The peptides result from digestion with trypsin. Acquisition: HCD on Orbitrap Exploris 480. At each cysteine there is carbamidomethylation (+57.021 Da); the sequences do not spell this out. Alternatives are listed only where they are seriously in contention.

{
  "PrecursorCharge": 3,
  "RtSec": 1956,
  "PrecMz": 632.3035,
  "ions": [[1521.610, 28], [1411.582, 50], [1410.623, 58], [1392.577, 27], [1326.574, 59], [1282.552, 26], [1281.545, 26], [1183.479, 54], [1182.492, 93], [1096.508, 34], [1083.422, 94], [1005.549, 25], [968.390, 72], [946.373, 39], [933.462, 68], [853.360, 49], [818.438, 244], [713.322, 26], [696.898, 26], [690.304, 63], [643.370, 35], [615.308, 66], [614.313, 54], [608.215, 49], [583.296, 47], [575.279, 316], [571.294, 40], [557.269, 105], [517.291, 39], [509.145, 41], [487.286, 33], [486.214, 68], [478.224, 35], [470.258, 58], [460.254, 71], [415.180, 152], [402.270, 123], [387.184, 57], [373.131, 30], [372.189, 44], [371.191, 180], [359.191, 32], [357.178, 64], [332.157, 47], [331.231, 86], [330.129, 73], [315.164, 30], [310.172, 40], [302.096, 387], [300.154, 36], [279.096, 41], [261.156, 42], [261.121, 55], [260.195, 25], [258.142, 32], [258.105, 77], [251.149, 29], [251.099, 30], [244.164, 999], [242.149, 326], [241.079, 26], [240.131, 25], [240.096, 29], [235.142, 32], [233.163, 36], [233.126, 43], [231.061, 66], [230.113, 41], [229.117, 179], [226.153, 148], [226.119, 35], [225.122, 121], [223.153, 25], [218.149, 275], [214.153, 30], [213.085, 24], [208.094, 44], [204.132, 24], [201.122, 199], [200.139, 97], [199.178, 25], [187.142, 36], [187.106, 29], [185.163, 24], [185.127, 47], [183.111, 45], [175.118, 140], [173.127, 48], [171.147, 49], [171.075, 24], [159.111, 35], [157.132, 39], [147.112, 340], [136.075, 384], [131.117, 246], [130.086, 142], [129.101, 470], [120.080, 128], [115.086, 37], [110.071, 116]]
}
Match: IQEVVDDYDPYAKDPK
Assignment confidence: 99%
Lower-ranked matches: none in contention
Modifications: none
Molecular formula: C85H127N19O30
Calculated monoisotopic mass: 1893.8996 Da
Error: -5.8 ppm
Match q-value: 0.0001
Precursor neutral mass: 1893.889 Da
Order not fixed by the main ion series: I1-Q2, D6-Y8, P10-A12
Interpreted peaks:
m/z 129.101: y1-H2O
m/z 130.086: y1-NH3
m/z 136.075: immonium Y
m/z 147.112: y1
m/z 214.153: a2
m/z 225.122: b2-NH3
m/z 226.153: y2-H2O
m/z 235.142: y4-H2O^2
m/z 242.149: b2
m/z 244.164: y2
m/z 315.164: internal-AKD
m/z 330.129: internal-VDD
m/z 332.157: internal-PYA
m/z 357.178: internal-QEV
m/z 359.191: y3
m/z 371.191: b3
m/z 460.254: internal-PYAK
m/z 470.258: b4
m/z 478.224: internal-YAKD
m/z 487.286: y4
m/z 509.145: internal-DDYD
m/z 575.279: internal-PYAKD
m/z 713.322: y12^2
m/z 818.438: y7
m/z 933.462: y8
m/z 1326.574: y11